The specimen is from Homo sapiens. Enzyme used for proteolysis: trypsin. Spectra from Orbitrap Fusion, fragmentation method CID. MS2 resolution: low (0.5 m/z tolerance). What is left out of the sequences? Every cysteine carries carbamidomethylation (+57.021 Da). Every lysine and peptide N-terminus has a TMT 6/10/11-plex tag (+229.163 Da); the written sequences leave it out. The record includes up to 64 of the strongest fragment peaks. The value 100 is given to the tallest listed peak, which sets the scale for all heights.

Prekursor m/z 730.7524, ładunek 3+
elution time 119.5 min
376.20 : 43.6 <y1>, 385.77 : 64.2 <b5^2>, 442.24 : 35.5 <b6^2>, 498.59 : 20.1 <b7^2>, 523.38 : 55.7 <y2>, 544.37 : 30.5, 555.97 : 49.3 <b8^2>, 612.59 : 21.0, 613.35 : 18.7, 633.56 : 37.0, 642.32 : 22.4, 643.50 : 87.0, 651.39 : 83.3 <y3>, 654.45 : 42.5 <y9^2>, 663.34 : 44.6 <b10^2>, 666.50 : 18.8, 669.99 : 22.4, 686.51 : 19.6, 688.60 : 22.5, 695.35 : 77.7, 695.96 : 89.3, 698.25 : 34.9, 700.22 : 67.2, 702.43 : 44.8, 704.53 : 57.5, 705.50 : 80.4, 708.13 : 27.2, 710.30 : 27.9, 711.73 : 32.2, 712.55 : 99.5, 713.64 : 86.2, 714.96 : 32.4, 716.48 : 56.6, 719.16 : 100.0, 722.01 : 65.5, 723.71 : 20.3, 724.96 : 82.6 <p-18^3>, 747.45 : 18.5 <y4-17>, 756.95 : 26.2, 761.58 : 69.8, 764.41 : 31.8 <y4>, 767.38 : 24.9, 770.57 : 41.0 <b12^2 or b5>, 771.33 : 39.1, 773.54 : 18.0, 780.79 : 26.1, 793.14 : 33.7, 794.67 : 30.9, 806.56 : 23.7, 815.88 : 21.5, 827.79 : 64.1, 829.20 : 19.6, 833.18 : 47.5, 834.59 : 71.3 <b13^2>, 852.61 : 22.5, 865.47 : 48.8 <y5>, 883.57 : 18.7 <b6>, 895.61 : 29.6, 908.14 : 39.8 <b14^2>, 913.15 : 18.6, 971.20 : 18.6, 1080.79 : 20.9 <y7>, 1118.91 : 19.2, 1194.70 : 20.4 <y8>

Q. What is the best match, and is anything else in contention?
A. GQAFHILNNTTIQFK
Confidence: 99%

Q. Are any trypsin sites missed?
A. None were missed.